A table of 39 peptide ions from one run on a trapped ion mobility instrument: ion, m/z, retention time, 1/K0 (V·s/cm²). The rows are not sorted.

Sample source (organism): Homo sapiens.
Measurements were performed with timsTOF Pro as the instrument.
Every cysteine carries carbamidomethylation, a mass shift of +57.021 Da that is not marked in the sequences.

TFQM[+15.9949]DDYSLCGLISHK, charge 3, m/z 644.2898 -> 1/K0 0.918, RT 62.5 min
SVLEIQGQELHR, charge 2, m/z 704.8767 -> 1/K0 1.027, RT 41.3 min
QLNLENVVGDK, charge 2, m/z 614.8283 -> 1/K0 0.942, RT 53.1 min
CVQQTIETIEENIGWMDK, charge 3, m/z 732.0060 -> 1/K0 0.968, RT 94.2 min
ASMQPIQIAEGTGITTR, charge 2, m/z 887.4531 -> 1/K0 1.105, RT 61.4 min
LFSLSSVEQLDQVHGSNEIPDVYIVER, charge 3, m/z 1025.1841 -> 1/K0 1.059, RT 90.3 min
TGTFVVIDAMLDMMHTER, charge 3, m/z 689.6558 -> 1/K0 0.938, RT 102.8 min
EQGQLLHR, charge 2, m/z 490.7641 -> 1/K0 0.849, RT 16.2 min
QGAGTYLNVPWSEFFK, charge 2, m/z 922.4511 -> 1/K0 1.114, RT 96.7 min
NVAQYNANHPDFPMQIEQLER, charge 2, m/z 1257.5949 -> 1/K0 1.337, RT 66.1 min
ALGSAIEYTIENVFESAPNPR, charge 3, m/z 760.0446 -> 1/K0 0.963, RT 101.2 min
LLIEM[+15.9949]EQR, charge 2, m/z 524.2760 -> 1/K0 0.875, RT 34.6 min
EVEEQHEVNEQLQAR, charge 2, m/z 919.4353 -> 1/K0 1.093, RT 30.8 min
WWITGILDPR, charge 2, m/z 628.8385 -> 1/K0 0.971, RT 92.9 min
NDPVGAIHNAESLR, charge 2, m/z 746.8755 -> 1/K0 1.059, RT 41.8 min
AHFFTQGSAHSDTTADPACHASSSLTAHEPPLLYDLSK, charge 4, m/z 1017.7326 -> 1/K0 1.122, RT 62.5 min
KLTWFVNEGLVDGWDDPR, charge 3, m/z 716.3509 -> 1/K0 0.950, RT 83.3 min
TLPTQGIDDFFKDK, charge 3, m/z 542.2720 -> 1/K0 0.837, RT 66.9 min
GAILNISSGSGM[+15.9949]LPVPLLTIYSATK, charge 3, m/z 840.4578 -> 1/K0 1.001, RT 102.8 min
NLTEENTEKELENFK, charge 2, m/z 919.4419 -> 1/K0 1.174, RT 49.5 min
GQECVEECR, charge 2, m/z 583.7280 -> 1/K0 0.865, RT 15.4 min
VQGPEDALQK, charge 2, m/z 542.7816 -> 1/K0 0.867, RT 29.9 min
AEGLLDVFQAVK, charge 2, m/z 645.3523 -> 1/K0 0.968, RT 83.5 min
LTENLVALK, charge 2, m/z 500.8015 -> 1/K0 0.863, RT 49.1 min
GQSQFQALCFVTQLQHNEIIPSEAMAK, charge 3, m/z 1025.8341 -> 1/K0 1.068, RT 90.9 min
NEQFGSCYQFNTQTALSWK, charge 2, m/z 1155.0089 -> 1/K0 1.254, RT 71.9 min
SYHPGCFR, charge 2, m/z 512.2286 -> 1/K0 0.841, RT 19.4 min
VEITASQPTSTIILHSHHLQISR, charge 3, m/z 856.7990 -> 1/K0 1.071, RT 51.5 min
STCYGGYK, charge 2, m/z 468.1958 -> 1/K0 0.790, RT 16.3 min
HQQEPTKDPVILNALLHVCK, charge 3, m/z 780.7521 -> 1/K0 1.045, RT 60.4 min
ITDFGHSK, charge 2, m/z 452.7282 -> 1/K0 0.815, RT 11.9 min
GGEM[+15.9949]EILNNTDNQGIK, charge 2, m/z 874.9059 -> 1/K0 1.086, RT 40.4 min
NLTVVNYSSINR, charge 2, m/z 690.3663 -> 1/K0 0.977, RT 49.1 min
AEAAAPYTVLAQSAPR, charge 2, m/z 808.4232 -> 1/K0 1.063, RT 55.6 min
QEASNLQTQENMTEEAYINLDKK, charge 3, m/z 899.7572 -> 1/K0 1.082, RT 56.3 min
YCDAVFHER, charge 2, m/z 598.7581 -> 1/K0 0.935, RT 28.8 min
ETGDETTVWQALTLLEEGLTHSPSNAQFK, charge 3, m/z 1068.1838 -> 1/K0 1.078, RT 107.8 min
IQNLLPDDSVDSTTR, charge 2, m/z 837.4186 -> 1/K0 1.074, RT 53.2 min
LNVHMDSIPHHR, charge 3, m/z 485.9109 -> 1/K0 0.795, RT 27.8 min